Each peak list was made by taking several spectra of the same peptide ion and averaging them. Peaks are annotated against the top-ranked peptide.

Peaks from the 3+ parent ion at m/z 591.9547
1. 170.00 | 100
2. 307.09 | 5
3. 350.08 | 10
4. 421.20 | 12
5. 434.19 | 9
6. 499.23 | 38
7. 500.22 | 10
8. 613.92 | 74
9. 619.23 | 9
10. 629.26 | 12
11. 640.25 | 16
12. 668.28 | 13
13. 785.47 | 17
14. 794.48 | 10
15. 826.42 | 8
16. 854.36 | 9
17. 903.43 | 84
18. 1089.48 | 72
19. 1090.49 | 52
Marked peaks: 499.23 y4, 903.43 y7 +FQE, 1089.48 y8 +W, 613.92 y9²⁺ +H, 794.48 y12²⁺ +YTP, 350.08 b2 +WY, 785.47 y12-H2O²⁺, 668.28 b5-NH3, 629.26 b9-H2O²⁺, 500.22 y4 iso1, 1090.49 y8 iso1
Best match: WYTPHWFQEQVPR
Assignment confidence: near certain
PTMs: none | Formula: C86H112N22O20 | Calculated mass: 1772.8423 Da | Share of listed intensity explained: 70% | Cleavages seen: 6 of 12

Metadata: The sample originates from Zea mays. MS/MS fragmentation: HCD. Fragment masses are of low resolution, good to about 0.5 m/z.